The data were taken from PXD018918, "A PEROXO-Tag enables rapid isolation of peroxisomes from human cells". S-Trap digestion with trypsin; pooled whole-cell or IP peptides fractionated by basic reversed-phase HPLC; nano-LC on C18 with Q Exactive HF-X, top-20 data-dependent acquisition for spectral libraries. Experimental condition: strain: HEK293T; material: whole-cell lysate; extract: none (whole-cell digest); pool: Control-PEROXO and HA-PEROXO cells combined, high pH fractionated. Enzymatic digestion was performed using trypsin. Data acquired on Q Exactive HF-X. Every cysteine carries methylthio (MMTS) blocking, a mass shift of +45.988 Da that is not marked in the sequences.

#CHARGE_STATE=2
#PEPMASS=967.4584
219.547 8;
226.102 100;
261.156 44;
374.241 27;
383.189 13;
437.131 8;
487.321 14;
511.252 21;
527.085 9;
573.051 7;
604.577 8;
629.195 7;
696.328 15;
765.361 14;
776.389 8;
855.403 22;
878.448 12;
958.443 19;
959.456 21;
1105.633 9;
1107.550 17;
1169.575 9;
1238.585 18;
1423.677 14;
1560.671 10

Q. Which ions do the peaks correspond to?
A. 261.16 -> y2 +NK; 374.24 -> y3 +I; 487.32 -> y4 +L; 765.36 -> y6 +CE; 878.45 -> y7 +L; 1107.55 -> y9 +TQ; 1238.59 -> y10 +M; 1423.68 -> y12 +GQ; 855.40 -> y15++ +SAQ; 383.19 -> b4; 511.25 -> b5 +Q; 696.33 -> b7 +GQ; 1169.58 -> b11; 1560.67 -> b14 +CEL; 958.44 -> prec-H2O++

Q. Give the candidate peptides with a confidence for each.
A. [-17.0265]-QLSAQGQMTQLCELINK
How sure: high

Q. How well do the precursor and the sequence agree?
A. The m/z should be 967.4626 in theory, so the error is -4.4 ppm.

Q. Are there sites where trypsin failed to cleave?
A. Missed cleavages: none.

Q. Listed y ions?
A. y2, y3, y4, y6, y7, y9, y10, y12 and y15.

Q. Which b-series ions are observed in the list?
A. b4, b5, b7, b11 and b14.